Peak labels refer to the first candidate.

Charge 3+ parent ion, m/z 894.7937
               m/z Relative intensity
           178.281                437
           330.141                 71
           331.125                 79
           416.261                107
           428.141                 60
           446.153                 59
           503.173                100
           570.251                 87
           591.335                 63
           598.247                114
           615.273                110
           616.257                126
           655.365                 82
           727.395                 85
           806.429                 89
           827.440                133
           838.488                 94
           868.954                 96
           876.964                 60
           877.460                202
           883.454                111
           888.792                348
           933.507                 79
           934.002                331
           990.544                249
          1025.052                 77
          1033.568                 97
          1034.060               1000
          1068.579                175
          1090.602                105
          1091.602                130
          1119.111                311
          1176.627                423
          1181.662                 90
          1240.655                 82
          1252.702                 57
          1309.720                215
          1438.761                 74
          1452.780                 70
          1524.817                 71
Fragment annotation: b3 (330.141), y3 (416.261), b4-NH3 (428.141), b6-NH3 (598.247), b6 (615.273), y16-H2O++ (868.954), prec-H2O+++ (888.792)
Best hit: NSQDGISLIQTAEGALTETHSILQR
Confidence in the match: 60%
Lower-ranked matches: something unlisted, probability 40%

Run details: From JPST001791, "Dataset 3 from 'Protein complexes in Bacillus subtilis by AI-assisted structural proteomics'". Organism(s): Bacillus subtilis subsp. subtilis str. 168. Conditions of this sample: strain: 168; material: cells, soluble proteome; treatment: in-cell crosslinking with DSSO; extract: crosslinked peptides enriched by cation exchange and size exclusion chromatography. Digest: trypsin. The instrument was Orbitrap Fusion Lumos.